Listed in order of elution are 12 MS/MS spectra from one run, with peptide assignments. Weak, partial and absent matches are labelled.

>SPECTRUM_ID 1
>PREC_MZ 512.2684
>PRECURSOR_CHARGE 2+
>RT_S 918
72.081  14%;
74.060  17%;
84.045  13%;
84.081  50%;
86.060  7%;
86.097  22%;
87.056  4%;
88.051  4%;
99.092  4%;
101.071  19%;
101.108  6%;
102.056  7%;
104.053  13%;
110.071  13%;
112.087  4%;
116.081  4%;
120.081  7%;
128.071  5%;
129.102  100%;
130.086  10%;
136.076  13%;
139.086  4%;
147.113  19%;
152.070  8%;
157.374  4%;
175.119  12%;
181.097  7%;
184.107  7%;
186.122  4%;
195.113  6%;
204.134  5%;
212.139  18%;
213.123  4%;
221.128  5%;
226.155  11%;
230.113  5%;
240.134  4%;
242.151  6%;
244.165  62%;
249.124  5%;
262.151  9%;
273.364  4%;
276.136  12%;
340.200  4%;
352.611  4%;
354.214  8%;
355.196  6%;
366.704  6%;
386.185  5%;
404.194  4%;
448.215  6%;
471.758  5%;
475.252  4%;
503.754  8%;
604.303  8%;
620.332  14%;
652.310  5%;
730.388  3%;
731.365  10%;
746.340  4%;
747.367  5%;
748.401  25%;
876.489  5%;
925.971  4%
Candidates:
1. M[Oxidation]KQTFQPK: firm
Chemical formula: C45H74N12O13S | Precursor neutral mass: 1022.522 Da | Order taken from the database: T4-F5
Fragment annotation:
m/z 74.06: imm(T)
m/z 84.05: imm(Q-NH3)
m/z 84.08: imm(K-NH3)
m/z 101.07: imm(Q)
m/z 101.11: imm(K)
m/z 104.05: imm(M)
m/z 120.08: imm(F)
m/z 129.10: y1-H2O
m/z 130.09: y1-NH3
m/z 147.11: y1
m/z 212.14: b2-CH4SO
m/z 226.16: y2-H2O
m/z 244.17: y2
m/z 276.14: b2
m/z 354.21: y3-H2O
m/z 355.20: y3-NH3
m/z 386.19: b3-H2O
m/z 404.19: b3
m/z 503.75: p-NH3++
m/z 620.33: y5
m/z 652.31: b5
m/z 730.39: y6-H2O
m/z 731.37: y6-NH3
m/z 748.40: y6
m/z 876.49: y7

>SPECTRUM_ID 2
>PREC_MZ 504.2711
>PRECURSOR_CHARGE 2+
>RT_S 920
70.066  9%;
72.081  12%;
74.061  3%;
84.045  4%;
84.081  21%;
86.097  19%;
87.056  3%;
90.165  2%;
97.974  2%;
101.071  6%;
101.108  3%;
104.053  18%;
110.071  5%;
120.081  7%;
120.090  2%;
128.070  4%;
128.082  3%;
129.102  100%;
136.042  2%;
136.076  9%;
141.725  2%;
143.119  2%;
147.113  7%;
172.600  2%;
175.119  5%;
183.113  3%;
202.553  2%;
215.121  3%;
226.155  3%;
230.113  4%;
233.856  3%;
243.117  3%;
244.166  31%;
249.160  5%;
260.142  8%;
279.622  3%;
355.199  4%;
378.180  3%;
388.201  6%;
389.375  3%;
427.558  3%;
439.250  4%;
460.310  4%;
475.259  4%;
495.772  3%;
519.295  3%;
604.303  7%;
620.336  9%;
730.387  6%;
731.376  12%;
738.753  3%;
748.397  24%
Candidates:
1. MKQTFQPK: good
Chemical formula: C45H74N12O12S | Precursor neutral mass: 1006.528 Da | Order taken from the database: M1-K2, F5-Q6
Fragment annotation:
m/z 70.07: imm(P)
m/z 74.06: imm(T)
m/z 84.05: imm(Q-NH3)
m/z 84.08: imm(K-NH3)
m/z 101.07: imm(Q)
m/z 101.11: imm(K)
m/z 104.05: imm(M)
m/z 120.08: imm(F)
m/z 129.10: y1-H2O
m/z 147.11: y1
m/z 226.16: y2-H2O
m/z 243.12: b2-NH3
m/z 244.17: y2
m/z 260.14: b2
m/z 355.20: y3-NH3
m/z 388.20: b3
m/z 519.30: y4
m/z 620.34: y5
m/z 730.39: y6-H2O
m/z 731.38: y6-NH3
m/z 748.40: y6

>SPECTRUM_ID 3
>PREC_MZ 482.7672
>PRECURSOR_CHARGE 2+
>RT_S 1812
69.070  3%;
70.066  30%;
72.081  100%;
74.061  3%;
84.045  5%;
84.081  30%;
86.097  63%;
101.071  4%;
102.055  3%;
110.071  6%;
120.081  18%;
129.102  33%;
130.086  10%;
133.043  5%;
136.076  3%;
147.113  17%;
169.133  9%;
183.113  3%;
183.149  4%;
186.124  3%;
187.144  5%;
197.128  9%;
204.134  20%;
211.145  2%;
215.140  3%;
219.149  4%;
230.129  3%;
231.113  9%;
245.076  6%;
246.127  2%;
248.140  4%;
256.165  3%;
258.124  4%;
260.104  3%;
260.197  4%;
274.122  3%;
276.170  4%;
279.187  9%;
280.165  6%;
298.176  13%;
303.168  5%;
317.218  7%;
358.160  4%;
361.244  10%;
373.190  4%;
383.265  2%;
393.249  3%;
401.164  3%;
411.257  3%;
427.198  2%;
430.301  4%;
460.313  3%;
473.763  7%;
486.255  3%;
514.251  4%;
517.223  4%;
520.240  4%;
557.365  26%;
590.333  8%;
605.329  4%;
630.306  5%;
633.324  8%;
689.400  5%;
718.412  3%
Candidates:
1. QFVC[Carbamidomethyl]LIGK: good
Chemical formula: C44H73N11O11S | Precursor neutral mass: 963.520 Da | Order taken from the database: Q1-F2
Fragment annotation:
m/z 72.08: imm(V)
m/z 84.05: imm(Q-NH3)
m/z 84.08: imm(K-NH3)
m/z 86.10: imm(L/I)
m/z 101.07: a1
m/z 120.08: imm(F)
m/z 129.10: y1-H2O
m/z 130.09: y1-NH3
m/z 133.04: imm(C(cam))
m/z 147.11: y1
m/z 186.12: y2-H2O
m/z 204.13: y2
m/z 246.13: internal-C[Carbamidomethyl]L-CO
m/z 248.14: a2
m/z 258.12: b2-H2O
m/z 260.10: internal-VC[Carbamidomethyl]
m/z 274.12: internal-C[Carbamidomethyl]L
m/z 317.22: y3
m/z 373.19: internal-VC[Carbamidomethyl]L
m/z 430.30: y4
m/z 473.76: p-H2O++
m/z 517.22: b4-H2O
m/z 590.33: y5
m/z 630.31: b5-H2O
m/z 689.40: y6

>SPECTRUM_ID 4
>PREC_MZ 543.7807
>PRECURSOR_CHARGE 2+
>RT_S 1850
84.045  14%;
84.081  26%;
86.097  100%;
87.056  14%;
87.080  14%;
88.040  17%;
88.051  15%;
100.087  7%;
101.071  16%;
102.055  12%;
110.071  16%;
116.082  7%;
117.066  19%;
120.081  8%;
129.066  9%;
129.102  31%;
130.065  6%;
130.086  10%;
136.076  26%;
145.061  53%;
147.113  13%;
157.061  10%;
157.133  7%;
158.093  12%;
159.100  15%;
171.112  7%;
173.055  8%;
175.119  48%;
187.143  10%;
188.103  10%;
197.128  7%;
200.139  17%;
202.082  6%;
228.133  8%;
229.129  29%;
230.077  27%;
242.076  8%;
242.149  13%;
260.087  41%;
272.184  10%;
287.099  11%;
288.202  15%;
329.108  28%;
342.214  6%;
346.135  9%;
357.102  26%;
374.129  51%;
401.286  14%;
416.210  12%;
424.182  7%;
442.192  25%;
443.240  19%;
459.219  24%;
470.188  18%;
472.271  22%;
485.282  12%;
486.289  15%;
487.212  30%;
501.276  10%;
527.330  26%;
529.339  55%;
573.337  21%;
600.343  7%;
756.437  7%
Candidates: no confident match
Precursor neutral mass: 1085.547 Da

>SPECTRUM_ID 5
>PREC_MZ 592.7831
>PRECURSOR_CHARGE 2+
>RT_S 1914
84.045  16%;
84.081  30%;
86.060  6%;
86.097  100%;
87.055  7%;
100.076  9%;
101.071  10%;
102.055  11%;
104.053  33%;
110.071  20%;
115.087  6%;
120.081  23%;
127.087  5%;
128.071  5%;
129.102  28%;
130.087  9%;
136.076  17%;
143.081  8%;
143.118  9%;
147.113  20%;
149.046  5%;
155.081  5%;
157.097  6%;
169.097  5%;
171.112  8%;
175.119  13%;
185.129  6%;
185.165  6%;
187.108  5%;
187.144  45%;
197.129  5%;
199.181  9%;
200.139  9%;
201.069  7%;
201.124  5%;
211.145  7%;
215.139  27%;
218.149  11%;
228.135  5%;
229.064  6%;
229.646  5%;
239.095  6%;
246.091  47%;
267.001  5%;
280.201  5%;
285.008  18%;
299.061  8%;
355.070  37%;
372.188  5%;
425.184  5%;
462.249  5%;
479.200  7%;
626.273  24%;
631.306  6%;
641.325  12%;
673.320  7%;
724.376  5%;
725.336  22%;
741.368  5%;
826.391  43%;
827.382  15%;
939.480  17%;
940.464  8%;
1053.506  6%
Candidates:
1. MNITVFC[Carbamidomethyl]GSR: firm
Chemical formula: C49H81N15O15S2 | Precursor neutral mass: 1183.552 Da | Order taken from the database: C7-S9
Fragment annotation:
m/z 86.10: imm(L/I)
m/z 87.06: imm(N)
m/z 104.05: imm(M)
m/z 120.08: imm(F)
m/z 175.12: y1
m/z 229.06: b2-NH3
m/z 246.09: b2
m/z 479.20: y4
m/z 626.27: y5
m/z 725.34: y6
m/z 826.39: y7
m/z 939.48: y8
m/z 1053.51: y9

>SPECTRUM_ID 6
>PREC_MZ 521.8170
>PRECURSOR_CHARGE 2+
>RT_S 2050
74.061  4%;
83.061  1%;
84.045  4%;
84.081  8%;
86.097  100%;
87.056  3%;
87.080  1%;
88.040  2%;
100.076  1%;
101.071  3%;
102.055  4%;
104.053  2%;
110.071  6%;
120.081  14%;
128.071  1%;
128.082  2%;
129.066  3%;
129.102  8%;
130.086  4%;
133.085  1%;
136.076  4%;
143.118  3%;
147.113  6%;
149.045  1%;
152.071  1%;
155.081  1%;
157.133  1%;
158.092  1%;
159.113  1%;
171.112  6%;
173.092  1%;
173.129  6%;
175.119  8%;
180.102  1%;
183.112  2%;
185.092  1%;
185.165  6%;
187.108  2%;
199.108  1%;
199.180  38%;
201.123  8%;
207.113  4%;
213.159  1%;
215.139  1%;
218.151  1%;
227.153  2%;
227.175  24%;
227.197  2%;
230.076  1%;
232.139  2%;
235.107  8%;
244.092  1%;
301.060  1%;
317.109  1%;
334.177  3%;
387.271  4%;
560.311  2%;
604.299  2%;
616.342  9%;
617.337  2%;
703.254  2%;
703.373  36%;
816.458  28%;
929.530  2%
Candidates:
1. LLISGGDVLR: good
Chemical formula: C46H83N13O14 | Precursor neutral mass: 1041.619 Da | Order taken from the database: G5-D7, V8-L9
Fragment annotation:
m/z 86.10: imm(L/I)
m/z 88.04: imm(D)
m/z 158.09: y1-NH3
m/z 173.13: internal-IS-CO
m/z 175.12: y1
m/z 183.11: internal-IS-H2O
m/z 185.17: internal-VL-CO
m/z 199.18: a2
m/z 201.12: internal-IS
m/z 213.16: internal-VL
m/z 227.18: b2
m/z 230.08: internal-GGD
m/z 317.11: internal-SGGD
m/z 387.27: y3
m/z 616.34: y6
m/z 703.37: y7
m/z 816.46: y8

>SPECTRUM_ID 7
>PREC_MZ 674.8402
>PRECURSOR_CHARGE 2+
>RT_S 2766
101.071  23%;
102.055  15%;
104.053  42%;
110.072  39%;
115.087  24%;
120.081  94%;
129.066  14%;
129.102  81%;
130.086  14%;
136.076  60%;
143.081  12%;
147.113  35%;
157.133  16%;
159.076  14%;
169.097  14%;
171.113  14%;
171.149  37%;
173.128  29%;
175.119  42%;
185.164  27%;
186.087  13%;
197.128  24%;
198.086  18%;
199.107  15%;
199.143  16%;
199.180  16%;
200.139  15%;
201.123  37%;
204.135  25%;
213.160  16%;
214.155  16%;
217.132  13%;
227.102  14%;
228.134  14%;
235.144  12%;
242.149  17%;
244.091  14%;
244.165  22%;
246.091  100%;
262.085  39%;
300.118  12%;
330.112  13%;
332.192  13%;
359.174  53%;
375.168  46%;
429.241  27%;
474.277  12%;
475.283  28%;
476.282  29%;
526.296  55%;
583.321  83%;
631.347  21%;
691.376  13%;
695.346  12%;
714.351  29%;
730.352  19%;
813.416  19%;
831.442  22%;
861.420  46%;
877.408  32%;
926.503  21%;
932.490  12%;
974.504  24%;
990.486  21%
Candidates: no peptide assigned
Precursor neutral mass: 1347.666 Da

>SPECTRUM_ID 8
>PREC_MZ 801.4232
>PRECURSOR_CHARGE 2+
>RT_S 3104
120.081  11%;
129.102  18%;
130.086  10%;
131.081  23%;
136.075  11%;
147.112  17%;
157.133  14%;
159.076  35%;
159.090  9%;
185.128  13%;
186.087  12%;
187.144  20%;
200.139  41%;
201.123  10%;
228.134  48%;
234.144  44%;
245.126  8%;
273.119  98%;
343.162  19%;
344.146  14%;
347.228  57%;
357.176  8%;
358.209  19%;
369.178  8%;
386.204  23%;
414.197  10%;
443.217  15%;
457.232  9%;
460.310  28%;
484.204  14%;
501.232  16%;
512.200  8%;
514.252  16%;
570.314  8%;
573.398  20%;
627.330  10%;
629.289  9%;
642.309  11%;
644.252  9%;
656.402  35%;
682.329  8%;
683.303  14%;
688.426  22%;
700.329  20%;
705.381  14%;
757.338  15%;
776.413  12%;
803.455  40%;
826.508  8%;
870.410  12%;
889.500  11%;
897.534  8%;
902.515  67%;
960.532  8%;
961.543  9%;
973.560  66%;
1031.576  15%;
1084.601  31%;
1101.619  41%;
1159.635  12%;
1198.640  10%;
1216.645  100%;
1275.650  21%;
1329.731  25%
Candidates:
1. GGLVDEAALAEALTSGK: good
Chemical formula: C68H116N18O26 | Precursor neutral mass: 1600.832 Da | Order taken from the database: G1-L3, D5-E6, E11-G16
Fragment annotation:
m/z 129.10: y1-H2O
m/z 130.09: y1-NH3
m/z 147.11: y1
m/z 200.14: a3
m/z 228.13: b3
m/z 642.31: b7
m/z 705.38: y7
m/z 776.41: y8
m/z 889.50: y9
m/z 960.53: y10
m/z 961.54: y10 M+1
m/z 1031.58: y11
m/z 1275.65: y13

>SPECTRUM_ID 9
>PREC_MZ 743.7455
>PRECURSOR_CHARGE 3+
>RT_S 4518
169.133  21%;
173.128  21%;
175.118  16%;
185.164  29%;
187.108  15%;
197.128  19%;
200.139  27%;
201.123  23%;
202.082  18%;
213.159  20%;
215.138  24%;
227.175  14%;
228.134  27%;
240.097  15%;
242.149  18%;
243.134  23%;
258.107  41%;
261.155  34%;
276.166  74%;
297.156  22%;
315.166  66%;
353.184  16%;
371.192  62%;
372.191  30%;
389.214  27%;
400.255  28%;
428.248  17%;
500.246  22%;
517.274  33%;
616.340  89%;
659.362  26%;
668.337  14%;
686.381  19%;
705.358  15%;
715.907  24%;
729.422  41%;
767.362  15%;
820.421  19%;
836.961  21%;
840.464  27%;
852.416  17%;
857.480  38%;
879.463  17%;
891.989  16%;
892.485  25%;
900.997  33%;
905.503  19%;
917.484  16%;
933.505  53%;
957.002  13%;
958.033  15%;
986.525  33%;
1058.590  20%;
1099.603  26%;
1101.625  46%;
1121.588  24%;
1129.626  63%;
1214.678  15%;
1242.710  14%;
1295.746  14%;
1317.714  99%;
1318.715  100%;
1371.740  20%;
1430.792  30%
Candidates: no confident match
Precursor neutral mass: 2228.215 Da

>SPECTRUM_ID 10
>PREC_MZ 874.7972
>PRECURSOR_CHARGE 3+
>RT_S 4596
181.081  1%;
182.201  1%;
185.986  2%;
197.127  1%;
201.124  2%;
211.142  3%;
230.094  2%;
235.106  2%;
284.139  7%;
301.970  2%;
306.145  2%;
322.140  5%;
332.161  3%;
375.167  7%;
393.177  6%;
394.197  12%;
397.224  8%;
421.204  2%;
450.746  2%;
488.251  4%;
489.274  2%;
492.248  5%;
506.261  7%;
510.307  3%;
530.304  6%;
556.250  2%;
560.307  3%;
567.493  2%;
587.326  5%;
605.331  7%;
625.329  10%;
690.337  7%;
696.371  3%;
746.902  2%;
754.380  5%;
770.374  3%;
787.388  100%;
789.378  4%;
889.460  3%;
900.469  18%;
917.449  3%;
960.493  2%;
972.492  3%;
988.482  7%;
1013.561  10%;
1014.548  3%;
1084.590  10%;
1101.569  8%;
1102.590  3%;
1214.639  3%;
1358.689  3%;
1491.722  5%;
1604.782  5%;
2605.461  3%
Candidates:
1. RSMAMLPILPFTDQKLSYNIQR: tentative
Precursor neutral mass: 2621.370 Da
Fragment annotation:
m/z 201.12: internal-LS
m/z 211.14: internal-LP
m/z 394.20: b7++
m/z 450.75: b8++
m/z 530.30: y4
m/z 690.34: b6
m/z 770.37: b7-NH3
m/z 787.39: b7
m/z 900.47: b8
m/z 1013.56: b9
m/z 1014.55: y17-H2O++

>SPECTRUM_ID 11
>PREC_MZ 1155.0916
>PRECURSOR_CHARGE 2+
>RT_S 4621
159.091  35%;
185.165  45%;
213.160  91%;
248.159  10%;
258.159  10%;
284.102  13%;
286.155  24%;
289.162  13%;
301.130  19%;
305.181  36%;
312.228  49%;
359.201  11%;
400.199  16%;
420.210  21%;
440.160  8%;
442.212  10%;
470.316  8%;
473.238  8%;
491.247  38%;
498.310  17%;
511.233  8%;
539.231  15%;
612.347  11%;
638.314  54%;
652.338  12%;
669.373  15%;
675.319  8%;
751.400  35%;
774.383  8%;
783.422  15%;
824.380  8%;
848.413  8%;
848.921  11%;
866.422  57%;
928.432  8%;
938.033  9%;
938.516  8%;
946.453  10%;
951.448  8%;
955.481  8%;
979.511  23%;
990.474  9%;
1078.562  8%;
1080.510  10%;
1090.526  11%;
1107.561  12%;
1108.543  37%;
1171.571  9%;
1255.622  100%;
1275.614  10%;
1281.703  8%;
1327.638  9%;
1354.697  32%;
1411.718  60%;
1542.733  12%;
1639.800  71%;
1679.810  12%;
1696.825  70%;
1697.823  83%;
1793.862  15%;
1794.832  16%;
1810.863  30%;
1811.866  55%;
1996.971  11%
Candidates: not identified
Precursor neutral mass: 2308.169 Da

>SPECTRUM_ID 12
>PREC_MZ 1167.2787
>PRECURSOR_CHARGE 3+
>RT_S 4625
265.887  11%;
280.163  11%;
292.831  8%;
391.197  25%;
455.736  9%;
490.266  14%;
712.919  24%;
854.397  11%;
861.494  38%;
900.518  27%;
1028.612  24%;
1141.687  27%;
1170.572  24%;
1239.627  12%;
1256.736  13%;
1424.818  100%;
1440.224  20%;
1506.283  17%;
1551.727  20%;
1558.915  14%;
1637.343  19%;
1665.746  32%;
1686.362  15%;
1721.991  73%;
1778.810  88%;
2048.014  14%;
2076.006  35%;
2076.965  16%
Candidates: unidentified
Precursor neutral mass: 3498.814 Da

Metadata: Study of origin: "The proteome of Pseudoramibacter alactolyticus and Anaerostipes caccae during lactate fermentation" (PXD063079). Organisms in this study: Anaerostipes caccae and Pseudoramibacter alactolyticus. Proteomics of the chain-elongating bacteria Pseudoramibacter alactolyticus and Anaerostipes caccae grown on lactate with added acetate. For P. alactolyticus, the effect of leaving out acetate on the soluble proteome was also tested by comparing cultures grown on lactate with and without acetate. Conditions of this sample: material: cells; time: mid-exponential phase. Enzyme: trypsin. Instrument and fragmentation method: Q Exactive, HCD.